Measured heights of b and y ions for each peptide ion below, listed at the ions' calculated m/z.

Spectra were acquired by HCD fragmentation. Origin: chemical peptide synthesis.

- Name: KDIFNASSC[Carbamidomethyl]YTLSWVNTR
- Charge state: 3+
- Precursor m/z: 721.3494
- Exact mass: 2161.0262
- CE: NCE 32
175.119: 200 (y1)
244.129: 50 (b2)
276.167: 60 (y2)
338.182: 30 (y5++)
345.184: 20 (b6++)
357.213: 50 (b3)
388.701: 40 (b7++)
390.210: 170 (y3)
489.278: 400 (y4)
504.282: 50 (b4)
618.325: 60 (b5)
644.287: 60 (b11++)
675.357: 460 (y5)
689.362: 120 (b6)
762.389: 1000 (y6)
776.394: 80 (b7)
863.426: 100 (b8)
875.473: 400 (y7)
976.521: 260 (y8)
1023.456: 150 (b9)
1139.584: 90 (y9)
1186.520: 90 (b10)
1287.567: 50 (b11)

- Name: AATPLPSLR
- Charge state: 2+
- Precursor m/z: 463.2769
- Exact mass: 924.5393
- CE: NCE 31
143.081: 140 (b2)
175.119: 60 (y1)
236.648: 60 (y4++)
244.129: 110 (b3)
293.190: 20 (y5++)
341.716: 120 (y6++)
375.235: 20 (y3)
392.240: 60 (y7++)
454.266: 50 (b5)
472.288: 1000 (y4)
585.372: 190 (y5)
682.425: 880 (y6)
783.472: 70 (y7)

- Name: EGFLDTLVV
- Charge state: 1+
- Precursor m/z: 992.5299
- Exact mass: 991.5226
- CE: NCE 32
187.071: 262 (b2)
217.155: 125 (y2)
334.140: 1000 (b3)
447.224: 312 (b4)
562.251: 438 (b5)
663.298: 550 (b6)
776.383: 425 (b7)
875.451: 137 (b8)